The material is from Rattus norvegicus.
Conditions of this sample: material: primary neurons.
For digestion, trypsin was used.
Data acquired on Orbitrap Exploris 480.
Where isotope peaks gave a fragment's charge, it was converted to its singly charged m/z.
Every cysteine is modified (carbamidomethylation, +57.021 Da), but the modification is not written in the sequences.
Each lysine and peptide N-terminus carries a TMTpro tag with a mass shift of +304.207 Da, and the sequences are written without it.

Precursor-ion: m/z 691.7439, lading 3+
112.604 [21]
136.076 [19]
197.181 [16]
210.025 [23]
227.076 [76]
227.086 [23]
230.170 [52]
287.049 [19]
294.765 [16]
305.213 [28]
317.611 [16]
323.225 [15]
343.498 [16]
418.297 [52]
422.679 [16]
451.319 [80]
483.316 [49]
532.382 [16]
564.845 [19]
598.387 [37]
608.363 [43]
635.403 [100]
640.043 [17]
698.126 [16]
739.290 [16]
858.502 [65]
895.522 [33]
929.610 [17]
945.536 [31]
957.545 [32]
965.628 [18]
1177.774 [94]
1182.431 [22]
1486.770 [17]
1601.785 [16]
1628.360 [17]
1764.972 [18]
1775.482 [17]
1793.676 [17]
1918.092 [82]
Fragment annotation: immonium Y 136.076; cleaved tag 305.213; b1 418.297; y1 451.319; b3 2+ 483.316; b4 2+ 564.845; y2 598.387; b5 2+ 608.363; y4 858.502; y5 945.536; b3 965.628
Best candidate: IKDYSPYFK
Confidence: firm
PTMs: only the fixed ones | Formula: C81[13C]21H156N14[15N]6O24 | Monoisotopic mass: 2072.2128 Da | Explained intensity: 34% | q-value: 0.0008 | Peptide ends: one end was not made by the enzyme